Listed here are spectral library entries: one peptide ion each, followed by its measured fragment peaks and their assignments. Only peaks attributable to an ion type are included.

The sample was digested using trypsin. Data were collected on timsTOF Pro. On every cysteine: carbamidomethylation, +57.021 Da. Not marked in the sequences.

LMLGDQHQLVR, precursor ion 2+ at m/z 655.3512
(358.215,61) = b3
(387.265,199) = y3
(390.723,55) = y6 2+
(476.747,279) = y8 2+
(498.300,57) = y4-NH3
(515.326,375) = y4
(524.779,107) = y9-NH3 2+
(533.286,999) = y9 2+
(598.806,226) = y10 2+
(599.309,318) = y10 2+ 13C
(646.349,62) = parent-H2O 2+
(646.837,98) = parent-NH3 2+
(652.382,464) = y5
(763.405,84) = y6-NH3
(780.437,376) = y6
(895.463,253) = y7
(935.461,139) = y8-NH3
(952.486,824) = y8
(1065.566,599) = y9
(1196.600,73) = y10
Assignment confidence: firm, 99%

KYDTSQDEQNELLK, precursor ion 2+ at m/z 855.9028
(373.277,181) = y3
(407.188,526) = b3
(490.225,234) = b4-H2O
(491.211,259) = b4-NH3
(577.258,272) = b5-H2O
(605.249,211) = b10 2+
(669.769,999) = b11 2+
(706.304,348) = b6-NH3
(744.412,206) = y6
(783.339,221) = y13-NH3 2+
(838.353,786) = b7
(846.904,399) = parent-H2O 2+
(847.391,524) = parent-NH3 2+
(873.461,450) = y7
(1095.450,452) = b9
(1116.543,483) = y9
(1451.605,511) = b12
Assignment confidence: firm, 99%